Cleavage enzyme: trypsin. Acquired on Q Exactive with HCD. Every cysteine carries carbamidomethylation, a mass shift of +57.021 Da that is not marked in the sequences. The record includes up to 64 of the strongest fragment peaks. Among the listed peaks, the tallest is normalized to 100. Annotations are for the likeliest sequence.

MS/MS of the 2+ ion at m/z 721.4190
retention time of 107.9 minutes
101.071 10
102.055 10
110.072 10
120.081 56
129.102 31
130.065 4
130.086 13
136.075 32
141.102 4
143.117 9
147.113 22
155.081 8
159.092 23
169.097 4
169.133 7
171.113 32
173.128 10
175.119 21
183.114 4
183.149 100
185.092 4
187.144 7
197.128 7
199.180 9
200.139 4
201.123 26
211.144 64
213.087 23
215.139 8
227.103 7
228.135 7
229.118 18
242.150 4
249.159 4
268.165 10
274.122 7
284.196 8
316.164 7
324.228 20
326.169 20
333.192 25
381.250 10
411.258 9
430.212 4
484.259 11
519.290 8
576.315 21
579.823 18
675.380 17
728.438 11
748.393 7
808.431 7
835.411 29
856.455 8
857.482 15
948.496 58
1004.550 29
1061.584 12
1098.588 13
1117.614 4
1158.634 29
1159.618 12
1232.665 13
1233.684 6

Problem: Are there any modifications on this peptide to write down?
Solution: No, nothing to report.

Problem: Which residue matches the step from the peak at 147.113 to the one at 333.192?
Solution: Gap of 186.079 observed, consistent with residue mass 186.079 for tryptophan (W).

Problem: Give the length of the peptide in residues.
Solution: It has 13 residues.

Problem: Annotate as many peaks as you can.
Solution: {"147.11": "y_1 +K", "333.19": "y_2 +W", "519.29": "y_4 +SV", "576.32": "y_5 +G", "675.38": "y_6 +V", "835.41": "y_7 +C", "948.50": "y_8 +L", "1061.58": "y_9 +I", "1158.63": "y_10 +P", "579.82": "y_10^2+", "171.11": "b_2 +IG", "284.20": "b_3 +L", "381.25": "b_4 +P", "129.10": "y_1-H2O", "130.09": "y_1-NH3", "316.16": "y_2-NH3", "143.12": "a_2", "268.17": "internal-GLP", "324.23": "internal-LPI", "430.21": "internal-LCVG", "484.26": "internal-PILC", "159.09": "Imm-W"}

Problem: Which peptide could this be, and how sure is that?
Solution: IGLPILCVGSVWK (confidence 99%)